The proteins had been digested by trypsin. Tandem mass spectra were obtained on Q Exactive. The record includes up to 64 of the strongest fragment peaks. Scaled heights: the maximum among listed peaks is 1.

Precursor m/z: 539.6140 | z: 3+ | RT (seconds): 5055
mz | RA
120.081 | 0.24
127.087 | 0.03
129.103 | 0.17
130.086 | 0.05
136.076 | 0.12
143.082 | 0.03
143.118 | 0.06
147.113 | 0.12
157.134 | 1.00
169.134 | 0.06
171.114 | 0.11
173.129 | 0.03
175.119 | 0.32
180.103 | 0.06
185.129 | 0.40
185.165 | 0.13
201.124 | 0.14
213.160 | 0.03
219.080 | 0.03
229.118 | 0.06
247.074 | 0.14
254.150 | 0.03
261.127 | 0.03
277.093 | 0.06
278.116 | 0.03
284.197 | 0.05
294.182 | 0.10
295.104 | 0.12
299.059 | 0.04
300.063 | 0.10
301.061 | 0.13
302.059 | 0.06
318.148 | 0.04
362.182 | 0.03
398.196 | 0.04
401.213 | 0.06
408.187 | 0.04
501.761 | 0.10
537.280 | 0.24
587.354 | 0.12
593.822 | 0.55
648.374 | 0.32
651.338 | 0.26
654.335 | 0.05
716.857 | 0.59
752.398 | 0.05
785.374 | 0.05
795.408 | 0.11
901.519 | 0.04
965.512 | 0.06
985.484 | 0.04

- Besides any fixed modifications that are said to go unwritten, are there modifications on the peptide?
  None to report.

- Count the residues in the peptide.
  It has 14 residues.

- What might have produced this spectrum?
  #1 ALMDIASLMNRPER, 99%

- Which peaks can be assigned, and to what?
  y1 175.119
y3 401.213
y8²⁺ 501.761
y9²⁺ 537.280
y10²⁺ 593.822
y11²⁺ 651.338
y12²⁺ 716.857
b2 185.129
y5-NH3 654.335
y6-NH3 785.374
y8-NH3 985.484
a2 157.134
internal-SL-CO 173.129
internal-SL 201.124
internal-MD-CO 219.080
internal-DI 229.118
internal-MD 247.074

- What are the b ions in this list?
  b2.

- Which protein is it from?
  Transcriptional regulator, MarR family (Pden_3047, A1B6I4), residues 21 to 34.